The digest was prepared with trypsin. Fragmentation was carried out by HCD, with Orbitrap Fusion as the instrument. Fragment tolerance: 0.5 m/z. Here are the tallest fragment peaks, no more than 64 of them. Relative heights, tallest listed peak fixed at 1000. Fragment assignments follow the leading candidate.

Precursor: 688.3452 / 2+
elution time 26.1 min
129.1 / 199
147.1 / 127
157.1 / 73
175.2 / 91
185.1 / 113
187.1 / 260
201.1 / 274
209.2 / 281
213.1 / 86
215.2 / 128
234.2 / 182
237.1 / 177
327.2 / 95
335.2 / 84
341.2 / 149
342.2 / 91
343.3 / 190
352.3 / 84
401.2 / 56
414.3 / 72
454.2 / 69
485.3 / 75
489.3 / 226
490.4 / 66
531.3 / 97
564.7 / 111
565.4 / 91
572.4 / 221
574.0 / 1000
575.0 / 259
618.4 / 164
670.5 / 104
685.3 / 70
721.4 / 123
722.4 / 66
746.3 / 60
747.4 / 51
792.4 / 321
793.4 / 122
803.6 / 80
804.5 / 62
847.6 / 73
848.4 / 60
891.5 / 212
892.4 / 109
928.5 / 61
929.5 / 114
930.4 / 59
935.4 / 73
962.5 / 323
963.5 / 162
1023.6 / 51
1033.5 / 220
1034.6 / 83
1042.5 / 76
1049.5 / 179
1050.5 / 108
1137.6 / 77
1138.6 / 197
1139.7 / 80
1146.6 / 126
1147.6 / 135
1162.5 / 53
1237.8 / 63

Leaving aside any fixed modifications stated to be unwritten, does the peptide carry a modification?
None to report.

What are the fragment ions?
ion	m/z
y1-H2O+	129.1
y1+	147.1
a2+	187.1
b2+	215.2
y2+	234.2
b3+	343.3
b4+	414.3
b5+	485.3
y5+	489.3
y5+ isotope	490.4
y6+	618.4
y7+	721.4
y7+ isotope	722.4
y8+	792.4
y8+ isotope	793.4
y9+	891.5
y9+ isotope	892.4
y10+	962.5
y10+ isotope	963.5
y11+	1033.5
y11+ isotope	1034.6

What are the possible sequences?
1) TLQAAVACEPSASK (confident)

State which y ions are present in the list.
y1, y2, y5, y6, y7, y8, y9, y10 and y11.